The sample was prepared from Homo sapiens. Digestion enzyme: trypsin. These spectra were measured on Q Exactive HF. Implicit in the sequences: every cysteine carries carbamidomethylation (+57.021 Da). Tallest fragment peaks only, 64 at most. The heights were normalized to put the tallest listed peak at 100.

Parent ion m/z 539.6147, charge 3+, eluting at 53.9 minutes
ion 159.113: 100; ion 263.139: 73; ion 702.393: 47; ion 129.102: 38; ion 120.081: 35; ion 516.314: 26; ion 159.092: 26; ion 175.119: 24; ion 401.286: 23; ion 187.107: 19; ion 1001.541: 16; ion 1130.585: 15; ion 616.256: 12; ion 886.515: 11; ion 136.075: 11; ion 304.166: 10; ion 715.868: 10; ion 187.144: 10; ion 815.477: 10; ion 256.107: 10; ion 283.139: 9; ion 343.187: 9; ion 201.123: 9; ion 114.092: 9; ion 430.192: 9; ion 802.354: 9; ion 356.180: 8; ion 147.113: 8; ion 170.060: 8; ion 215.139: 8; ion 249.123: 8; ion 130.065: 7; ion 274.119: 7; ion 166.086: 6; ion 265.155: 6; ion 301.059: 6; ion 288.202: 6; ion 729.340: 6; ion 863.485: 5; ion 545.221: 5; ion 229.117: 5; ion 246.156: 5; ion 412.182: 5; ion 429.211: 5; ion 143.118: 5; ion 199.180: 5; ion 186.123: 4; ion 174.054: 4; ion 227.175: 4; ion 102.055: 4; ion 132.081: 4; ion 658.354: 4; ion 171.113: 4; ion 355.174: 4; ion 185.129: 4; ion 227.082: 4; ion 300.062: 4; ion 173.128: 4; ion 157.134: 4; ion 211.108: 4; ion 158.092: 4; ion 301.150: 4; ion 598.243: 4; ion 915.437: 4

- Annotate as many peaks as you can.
  y1+ at 175.119; y2+ at 288.202; y3+ at 401.286; y4+ at 516.314; y5+ at 702.393; y6+ at 815.477; y7+ at 886.515; y8+ at 1001.541; y9+ at 1130.585; y11++ at 658.354; y12++ at 715.868; b2+ at 187.107; b8+ at 802.354; b9+ at 915.437; y1-NH3+ at 158.092; y5-NH3++ at 343.187; a2+ at 159.113; internal AI-CO at 157.134; internal AI at 185.129; internal GK at 186.123; internal LL-CO at 199.180; internal N[Deamidated]L-CO at 201.123; internal LL at 227.175; internal N[Deamidated]L at 229.117; internal N[Deamidated]GK at 301.150; internal N[Deamidated]GKE at 430.192; imm E at 102.055; imm W at 159.092

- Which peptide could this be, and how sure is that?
  SVN[Deamidated]GKEDAIWN[Deamidated]LLR
Est. probability: 0.90

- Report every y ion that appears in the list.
  y1, y2, y3, y4, y5, y6, y7, y8, y9, y11 and y12.

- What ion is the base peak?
  m/z 159.113 is identified as a2+, representing the first 2 residues (SV), charge 1+, minus CO.

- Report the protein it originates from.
  Lactotransferrin (LTF, P02788), residues 278 to 291.

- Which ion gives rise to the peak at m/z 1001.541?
  m/z 1001.541 is identified as y8+, representing the last 8 residues (DAIWNLLR), charge 1+.